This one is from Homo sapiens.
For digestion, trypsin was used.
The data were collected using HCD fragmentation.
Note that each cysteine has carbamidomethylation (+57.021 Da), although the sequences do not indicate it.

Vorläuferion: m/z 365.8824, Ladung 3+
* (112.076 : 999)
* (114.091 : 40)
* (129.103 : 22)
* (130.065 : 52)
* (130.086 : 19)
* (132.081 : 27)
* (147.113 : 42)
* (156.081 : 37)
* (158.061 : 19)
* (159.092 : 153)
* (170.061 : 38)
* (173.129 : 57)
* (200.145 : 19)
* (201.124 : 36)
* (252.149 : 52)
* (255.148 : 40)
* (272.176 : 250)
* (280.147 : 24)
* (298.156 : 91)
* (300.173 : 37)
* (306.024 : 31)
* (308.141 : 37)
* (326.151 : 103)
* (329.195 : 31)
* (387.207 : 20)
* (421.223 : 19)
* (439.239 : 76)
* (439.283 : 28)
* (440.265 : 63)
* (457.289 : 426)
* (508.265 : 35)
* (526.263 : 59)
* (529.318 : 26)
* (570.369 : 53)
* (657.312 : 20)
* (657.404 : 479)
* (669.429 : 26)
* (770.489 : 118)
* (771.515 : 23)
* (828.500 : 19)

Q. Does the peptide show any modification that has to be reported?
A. Yes, this peptide carries acetylation on the N-terminus.

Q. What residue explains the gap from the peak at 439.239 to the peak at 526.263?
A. The spacing of 87.024 matches serine (S), whose residue mass is 87.032.

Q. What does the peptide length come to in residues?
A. The peptide has 9 residues.

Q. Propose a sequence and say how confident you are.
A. [+42.0106]-PWISLPRGK
Match confidence: secure
Alternatives: n/a

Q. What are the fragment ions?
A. a1 (112.076); y1-H2O (129.103); y1-NH3 (130.086); y1 (147.113); imm W (159.092); int IS-CO (173.129); int IS (201.124); int WI-CO (272.176); a2 (298.156); int WI (300.173); b2-H2O (308.141); b2 (326.151); b3-H2O (421.223); b3 (439.239); y4-NH3 (440.265); y4 (457.289); b4 (526.263); y5 (570.369); y6 (657.404); y7 (770.489)

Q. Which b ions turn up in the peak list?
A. b2, b3 and b4.

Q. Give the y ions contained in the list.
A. y1, y4, y5, y6 and y7.